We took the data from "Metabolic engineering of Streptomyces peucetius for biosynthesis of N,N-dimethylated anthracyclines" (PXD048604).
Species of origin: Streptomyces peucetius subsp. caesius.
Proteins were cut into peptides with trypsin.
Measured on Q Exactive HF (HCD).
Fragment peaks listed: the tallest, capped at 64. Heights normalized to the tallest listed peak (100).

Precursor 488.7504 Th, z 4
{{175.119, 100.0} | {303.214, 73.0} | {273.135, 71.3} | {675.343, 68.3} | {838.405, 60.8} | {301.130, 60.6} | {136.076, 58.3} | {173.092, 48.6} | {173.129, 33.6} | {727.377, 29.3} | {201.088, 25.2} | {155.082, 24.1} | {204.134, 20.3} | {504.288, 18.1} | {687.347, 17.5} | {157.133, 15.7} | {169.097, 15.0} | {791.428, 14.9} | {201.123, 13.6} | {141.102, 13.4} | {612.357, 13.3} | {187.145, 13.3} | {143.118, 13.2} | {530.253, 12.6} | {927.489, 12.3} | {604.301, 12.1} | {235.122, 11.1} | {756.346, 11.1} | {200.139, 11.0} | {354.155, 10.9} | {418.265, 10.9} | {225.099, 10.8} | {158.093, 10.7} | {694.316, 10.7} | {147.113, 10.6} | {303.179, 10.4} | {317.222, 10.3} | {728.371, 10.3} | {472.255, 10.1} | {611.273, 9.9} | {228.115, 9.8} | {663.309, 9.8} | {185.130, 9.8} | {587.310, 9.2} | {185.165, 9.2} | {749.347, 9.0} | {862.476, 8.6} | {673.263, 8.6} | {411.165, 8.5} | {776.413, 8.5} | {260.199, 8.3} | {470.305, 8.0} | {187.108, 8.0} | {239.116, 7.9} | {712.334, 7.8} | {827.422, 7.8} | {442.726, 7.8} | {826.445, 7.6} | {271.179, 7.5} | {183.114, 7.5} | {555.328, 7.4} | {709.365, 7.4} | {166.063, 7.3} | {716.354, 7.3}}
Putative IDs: {"AEVSHTADTITVDGHTIK[+57.0215]": "very low"}
Measured neutral mass: 1950.972 Da
Peak identities: 173.092 a2; 187.108 y1-NH3; 201.088 b2; 201.123 y3-NH3 2+; 204.134 y1; 317.222 y2; 418.265 y3; 555.328 y4; 604.301 b12-H2O 2+; 612.357 y5; 709.365 y6-H2O; 727.377 y6; 826.445 y7; 927.489 y8